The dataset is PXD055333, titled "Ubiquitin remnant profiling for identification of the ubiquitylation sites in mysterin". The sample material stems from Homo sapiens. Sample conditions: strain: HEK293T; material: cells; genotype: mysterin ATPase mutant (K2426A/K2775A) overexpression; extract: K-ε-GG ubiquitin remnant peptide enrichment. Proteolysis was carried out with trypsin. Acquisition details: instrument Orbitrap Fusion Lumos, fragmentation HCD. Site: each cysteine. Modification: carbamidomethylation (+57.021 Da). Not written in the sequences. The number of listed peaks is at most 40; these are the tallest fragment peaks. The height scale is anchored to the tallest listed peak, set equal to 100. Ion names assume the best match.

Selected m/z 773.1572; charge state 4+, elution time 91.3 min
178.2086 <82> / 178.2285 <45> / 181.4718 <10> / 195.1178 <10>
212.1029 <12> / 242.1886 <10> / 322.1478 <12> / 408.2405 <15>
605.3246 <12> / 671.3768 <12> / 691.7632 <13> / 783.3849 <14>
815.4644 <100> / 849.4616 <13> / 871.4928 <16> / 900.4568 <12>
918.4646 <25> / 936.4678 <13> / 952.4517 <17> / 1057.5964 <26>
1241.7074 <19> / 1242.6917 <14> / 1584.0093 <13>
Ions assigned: y5 605.3246, y7 +PL 815.4644, y7++ 408.2405, y8 +K(gg) 1057.5964, y10 +AL 1241.7074, b8 849.4616, b9 +S 936.4678, b9-H2O 918.4646, int(PN) 212.1029, int(PHS) 322.1478
Plausible peptides:
#1 VPHSLDLSSPNMANTVNAALK(gg)PLETLSR (prob. 60%)
#2 anything else (prob. 40%)
Observed mass: 3088.600 Da